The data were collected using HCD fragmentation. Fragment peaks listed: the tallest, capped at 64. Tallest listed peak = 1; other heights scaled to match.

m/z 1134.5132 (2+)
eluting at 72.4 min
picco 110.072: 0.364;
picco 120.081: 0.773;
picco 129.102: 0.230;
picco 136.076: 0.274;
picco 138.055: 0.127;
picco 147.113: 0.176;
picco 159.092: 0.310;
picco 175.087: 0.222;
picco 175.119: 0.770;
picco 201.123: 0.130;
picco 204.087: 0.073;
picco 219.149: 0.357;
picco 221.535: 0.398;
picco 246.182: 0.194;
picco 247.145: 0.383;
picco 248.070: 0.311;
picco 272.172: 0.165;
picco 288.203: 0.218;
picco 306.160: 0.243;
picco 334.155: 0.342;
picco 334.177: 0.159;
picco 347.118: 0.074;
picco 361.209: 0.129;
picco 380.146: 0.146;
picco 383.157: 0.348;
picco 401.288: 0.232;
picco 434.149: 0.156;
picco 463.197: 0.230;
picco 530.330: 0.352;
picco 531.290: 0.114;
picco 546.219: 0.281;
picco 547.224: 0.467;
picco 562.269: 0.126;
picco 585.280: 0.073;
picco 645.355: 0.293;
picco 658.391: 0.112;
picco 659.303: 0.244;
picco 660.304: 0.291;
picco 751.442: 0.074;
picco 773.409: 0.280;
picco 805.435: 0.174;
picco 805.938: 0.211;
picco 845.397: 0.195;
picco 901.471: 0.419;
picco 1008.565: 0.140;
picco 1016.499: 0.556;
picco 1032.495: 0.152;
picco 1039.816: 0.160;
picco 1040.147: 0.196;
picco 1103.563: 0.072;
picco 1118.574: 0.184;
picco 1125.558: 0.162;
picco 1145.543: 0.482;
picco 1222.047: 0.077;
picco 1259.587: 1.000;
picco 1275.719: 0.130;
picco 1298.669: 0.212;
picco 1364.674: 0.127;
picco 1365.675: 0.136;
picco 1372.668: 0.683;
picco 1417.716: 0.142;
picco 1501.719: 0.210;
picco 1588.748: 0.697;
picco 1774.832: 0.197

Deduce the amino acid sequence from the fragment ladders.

For precursor m/z 1134.5132 and charge 2+: neutral mass 2267.012 Da.

y ions, from the C-terminus, starting at water plus a proton (19.018):
y1 175.119: +156.101 = R
y2 288.203: +113.084 = L/I
y3 401.288: +113.085 = L/I
y4 530.330: +129.042 = E
y5 645.355: +115.025 = D
y6 773.409: +128.054 = Q
y7 901.471: +128.062 = Q
y8 1016.499: +115.028 = D
y9 1145.543: +129.044 = E
y10 1259.587: +114.044 = N
y11 1372.668: +113.081 = L/I
y12 1501.719: +129.051 = E
y13 1588.748: +87.029 = S
y14 1774.832: +186.084 = W
Subtract the last y ion from the whole peptide (MH+): 493.19 = a gap, left open

With a proton (1.007) as the starting point, the b ladder from the N-terminus reads:
b2 247.145: +246.138 = perhaps F + V (order unknown)
b3 334.177: +87.032 = S

From b 334.177, y 1774.832 and the neutral mass: 160.02 = C(+57.02)

The steps fix <gap 246.138>SC(+57.02)WSELNEDQQDELLR, where a mass stands for residues that they leave open. Read L as L or I.

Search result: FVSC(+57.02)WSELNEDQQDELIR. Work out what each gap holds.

246.138 Da is FV, whose residues add up to 246.137.
Total: 2267.016 Da calculated, 2267.012 Da from the precursor.

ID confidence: near certain, 99%
Peaks accounted for: y1 +R (175.119) | y2 +I (288.203) | y3 +L (401.288) | y4 +E (530.330) | y5 +D (645.355) | y6 +Q (773.409) | y7 +Q (901.471) | y8 +D (1016.499) | y9 +E (1145.543) | y10 +N (1259.587) | y11 +L (1372.668) | y12 +E (1501.719) | y13 +S (1588.748) | y14 +W (1774.832) | b2 +FV (247.145) | b3 +S (334.177) | a2 (219.149) | internal-SC(+57.02) (248.070) | internal-C(+57.02)W (347.118) | internal-SC(+57.02)W (434.149) | imm F (120.081) | imm W (159.092)